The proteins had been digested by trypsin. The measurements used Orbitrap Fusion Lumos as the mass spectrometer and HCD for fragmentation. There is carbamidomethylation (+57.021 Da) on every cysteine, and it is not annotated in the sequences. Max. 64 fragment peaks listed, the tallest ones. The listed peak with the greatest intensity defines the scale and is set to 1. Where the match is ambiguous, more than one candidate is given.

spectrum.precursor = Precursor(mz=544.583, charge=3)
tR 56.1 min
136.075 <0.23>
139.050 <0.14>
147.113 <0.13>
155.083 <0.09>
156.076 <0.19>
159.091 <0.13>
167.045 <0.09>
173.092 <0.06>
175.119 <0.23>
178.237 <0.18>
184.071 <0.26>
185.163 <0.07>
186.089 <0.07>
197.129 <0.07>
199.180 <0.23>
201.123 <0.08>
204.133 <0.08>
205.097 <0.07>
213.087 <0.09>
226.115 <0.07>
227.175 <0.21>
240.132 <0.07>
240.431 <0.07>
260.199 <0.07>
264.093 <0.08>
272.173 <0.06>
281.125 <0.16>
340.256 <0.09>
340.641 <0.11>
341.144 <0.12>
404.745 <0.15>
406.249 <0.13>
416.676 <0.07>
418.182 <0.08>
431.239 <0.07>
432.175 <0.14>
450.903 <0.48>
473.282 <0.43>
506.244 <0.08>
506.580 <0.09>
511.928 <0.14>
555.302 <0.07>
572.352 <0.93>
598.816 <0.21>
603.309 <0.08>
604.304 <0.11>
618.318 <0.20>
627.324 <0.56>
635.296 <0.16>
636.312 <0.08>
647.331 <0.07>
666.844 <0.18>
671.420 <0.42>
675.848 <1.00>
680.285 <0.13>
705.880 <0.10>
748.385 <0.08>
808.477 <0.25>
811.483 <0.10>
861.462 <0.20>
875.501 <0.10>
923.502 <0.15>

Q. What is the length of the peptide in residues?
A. A total of 14 residues.

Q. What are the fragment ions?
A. 675.848 y(12) 2+, 572.352 y(5), 627.324 y(11) 2+, 450.903 y(12) 3+, 473.282 y(4), 671.420 y(6), 184.071 b(2)-H3PO4, 808.477 y(7), 175.119 y(1), 598.816 y(10) 2+, 618.318 y(11)-H2O 2+, 666.844 y(12)-H2O 2+, 281.125 b(3)-H3PO4, 923.502 y(8), 404.745 y(7) 2+, 432.175 b(8)-H3PO4 2+, 511.928 prec-H3PO4 3+, 159.091 immonium W, 155.083 PG internal, 555.302 y(9) 2+, 186.089 GQ internal

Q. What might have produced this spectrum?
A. S[+79.9663]NPGSWDHVVGQIR
Assignment confidence: 0.99